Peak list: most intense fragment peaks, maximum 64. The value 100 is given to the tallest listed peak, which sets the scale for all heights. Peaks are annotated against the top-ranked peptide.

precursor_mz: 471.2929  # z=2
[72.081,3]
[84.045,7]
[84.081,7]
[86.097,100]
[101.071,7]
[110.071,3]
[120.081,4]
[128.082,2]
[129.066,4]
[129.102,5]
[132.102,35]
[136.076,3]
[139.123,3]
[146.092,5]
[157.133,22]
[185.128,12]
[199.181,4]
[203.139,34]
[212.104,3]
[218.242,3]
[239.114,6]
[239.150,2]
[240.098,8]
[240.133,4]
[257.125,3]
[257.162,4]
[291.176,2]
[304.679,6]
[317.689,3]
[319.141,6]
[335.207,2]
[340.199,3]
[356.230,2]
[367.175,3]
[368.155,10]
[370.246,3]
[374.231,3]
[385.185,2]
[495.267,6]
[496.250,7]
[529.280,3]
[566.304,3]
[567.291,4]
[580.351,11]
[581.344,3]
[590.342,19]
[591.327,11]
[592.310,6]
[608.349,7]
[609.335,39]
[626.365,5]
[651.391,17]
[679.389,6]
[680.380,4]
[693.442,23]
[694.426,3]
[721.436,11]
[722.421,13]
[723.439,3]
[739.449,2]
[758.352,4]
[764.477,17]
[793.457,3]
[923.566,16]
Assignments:
* 84.045 = imm(Q-NH3)
* 84.081 = imm(K-NH3)
* 86.097 = imm(L/I)
* 101.071 = a1
* 132.102 = y1
* 185.128 = y2-H2O
* 203.139 = y2
* 239.114 = b2-H2O
* 240.098 = b2-NH3
* 257.125 = b2
* 257.162 = int QK
* 304.679 = b5-H2O^2
* 367.175 = b3-H2O
* 368.155 = b3-NH3
* 370.246 = int QKI
* 385.185 = b3
* 495.267 = b4-H2O
* 496.250 = b4-NH3
* 608.349 = b5-H2O
* 609.335 = b5-NH3
* 626.365 = b5
* 721.436 = b6-H2O
* 722.421 = b6-NH3
* 739.449 = b6
* 793.457 = b7-NH3
Sequence: QQQKIIAL
ID confidence: 99%
PTMs: none
Formula: C42H76N12O12
Calculated monoisotopic mass: 940.5706 Da
Matched intensity: 58%
Backbone bonds with an ion: 5 of 7
Protein match: Class E basic helix-loop-helix protein 40 (BHLHE40, O14503)
Species: Homo sapiens
Measured neutral mass: 940.571 Da

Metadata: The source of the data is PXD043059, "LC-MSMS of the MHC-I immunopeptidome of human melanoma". Sample from Homo sapiens. Sample details: extract: MHC class I immunoprecipitated peptides. These are peptides measured without any protease digest. Instrument for these spectra: orbitrap.